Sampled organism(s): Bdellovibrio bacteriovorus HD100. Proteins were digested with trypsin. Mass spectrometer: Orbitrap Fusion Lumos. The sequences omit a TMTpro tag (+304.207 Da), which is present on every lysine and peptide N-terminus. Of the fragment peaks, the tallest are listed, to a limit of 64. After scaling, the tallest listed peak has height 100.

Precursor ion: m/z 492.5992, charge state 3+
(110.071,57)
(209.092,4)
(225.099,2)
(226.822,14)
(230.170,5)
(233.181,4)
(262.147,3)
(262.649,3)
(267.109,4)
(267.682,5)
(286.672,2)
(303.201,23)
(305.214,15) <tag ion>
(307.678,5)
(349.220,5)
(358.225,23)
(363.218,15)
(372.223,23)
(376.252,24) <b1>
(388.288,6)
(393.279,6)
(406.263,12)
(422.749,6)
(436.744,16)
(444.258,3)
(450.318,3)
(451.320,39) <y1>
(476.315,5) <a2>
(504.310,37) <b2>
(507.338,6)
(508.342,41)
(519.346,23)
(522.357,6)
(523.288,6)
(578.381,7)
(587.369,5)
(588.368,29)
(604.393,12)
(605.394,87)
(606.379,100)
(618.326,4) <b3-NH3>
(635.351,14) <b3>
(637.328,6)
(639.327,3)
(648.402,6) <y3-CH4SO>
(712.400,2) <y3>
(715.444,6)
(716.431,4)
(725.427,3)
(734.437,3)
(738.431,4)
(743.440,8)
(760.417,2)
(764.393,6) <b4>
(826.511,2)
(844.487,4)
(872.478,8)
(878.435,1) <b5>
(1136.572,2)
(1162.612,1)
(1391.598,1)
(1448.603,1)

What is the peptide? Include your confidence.
AQMENM(ox)K (prob. 0.99)
Likely interfering peptide: TLSHEPGK [z=3] - y2 508.34, b2 519.35, y3 605.39, b3 606.38, y4 734.44, b4 743.44, b5 872.48